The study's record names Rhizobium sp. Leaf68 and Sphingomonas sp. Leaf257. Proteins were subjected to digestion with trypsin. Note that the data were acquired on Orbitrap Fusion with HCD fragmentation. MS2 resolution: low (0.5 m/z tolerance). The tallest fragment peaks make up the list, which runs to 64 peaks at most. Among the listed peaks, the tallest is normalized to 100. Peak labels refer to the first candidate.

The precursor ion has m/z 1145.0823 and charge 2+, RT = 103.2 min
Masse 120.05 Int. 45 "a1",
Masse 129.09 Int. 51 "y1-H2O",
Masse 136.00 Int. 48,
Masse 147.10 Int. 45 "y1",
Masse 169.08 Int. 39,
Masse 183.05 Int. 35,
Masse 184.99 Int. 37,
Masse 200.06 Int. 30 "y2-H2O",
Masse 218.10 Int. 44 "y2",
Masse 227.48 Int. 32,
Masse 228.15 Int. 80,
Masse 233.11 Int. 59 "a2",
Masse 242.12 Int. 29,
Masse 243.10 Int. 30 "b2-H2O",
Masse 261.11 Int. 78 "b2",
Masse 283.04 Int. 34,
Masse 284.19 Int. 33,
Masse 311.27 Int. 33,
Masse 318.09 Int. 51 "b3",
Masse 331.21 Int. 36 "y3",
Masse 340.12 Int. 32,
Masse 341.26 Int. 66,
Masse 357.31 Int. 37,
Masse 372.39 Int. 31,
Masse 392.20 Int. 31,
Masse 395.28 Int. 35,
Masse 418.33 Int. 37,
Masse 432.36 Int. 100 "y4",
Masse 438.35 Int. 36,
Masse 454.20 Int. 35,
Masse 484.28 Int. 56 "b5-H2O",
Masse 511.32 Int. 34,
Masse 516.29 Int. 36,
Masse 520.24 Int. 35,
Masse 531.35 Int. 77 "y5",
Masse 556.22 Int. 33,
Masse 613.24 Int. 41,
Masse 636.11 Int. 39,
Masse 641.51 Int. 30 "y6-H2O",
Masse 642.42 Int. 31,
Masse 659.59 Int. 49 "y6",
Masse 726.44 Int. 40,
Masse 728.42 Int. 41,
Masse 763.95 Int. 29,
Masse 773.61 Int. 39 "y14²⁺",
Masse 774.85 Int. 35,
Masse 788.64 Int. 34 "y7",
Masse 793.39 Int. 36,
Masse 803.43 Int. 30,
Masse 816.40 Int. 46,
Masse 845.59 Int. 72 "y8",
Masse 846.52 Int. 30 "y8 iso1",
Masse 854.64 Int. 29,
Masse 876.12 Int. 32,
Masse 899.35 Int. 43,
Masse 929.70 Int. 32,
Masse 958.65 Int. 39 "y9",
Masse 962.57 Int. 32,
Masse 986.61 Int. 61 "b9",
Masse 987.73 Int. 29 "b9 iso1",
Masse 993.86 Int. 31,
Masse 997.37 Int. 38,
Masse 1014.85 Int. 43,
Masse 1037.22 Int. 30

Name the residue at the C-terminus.
Lysine, i.e. K.

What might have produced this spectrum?
M(ox)IGPSLEELSEELGEQVTIAK
Estimated confidence: 0.99

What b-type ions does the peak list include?
b2, b3 and b9.

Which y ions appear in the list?
y1, y2, y3, y4, y5, y6, y7, y8, y9 and y14.

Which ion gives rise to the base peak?
The peak at m/z 432.36 is y4: the last 4 residues (TIAK), charge 1+.

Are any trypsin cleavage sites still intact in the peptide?
No missed cleavages.